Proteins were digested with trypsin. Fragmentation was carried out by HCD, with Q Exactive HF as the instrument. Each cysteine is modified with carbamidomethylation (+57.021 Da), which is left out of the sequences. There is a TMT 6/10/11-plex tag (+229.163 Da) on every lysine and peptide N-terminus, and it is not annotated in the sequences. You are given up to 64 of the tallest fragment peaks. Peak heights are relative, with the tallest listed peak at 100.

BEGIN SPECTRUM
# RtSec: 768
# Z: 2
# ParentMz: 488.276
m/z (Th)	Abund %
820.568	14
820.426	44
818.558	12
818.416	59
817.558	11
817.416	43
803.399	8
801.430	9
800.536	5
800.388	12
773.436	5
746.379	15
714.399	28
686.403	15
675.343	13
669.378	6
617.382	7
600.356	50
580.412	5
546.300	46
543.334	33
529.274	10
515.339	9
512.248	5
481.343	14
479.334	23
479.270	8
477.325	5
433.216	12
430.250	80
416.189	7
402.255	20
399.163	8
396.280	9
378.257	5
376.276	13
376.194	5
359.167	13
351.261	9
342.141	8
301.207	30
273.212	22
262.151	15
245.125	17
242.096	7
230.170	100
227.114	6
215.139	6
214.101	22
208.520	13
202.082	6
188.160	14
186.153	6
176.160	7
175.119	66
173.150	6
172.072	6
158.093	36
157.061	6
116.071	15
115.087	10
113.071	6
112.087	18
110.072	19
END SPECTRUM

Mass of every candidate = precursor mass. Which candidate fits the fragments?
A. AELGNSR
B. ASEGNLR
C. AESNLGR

Candidate A, AELGNSR. The matched b and y ions number 12 for A, 4 for B and 6 for C.

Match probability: 99%
Fragment matches: 112.087: imm R-17, 158.093: y1-17, 172.072: internal-GN, 175.119: y1, 202.082: internal-NS, 230.170: tag ion, 245.125: y2-17, 262.151: y2, 273.212: a1, 301.207: b1, 359.167: y3-17, 376.194: y3, 402.255: a2, 416.189: y4-17, 430.250: b2, 433.216: y4, 479.270: prec-18(2+), 515.339: a3, 529.274: y5-17, 543.334: b3, 546.300: y5, 600.356: b4, 675.343: y6, 686.403: a5, 714.399: b5, 773.436: a6, 801.430: b6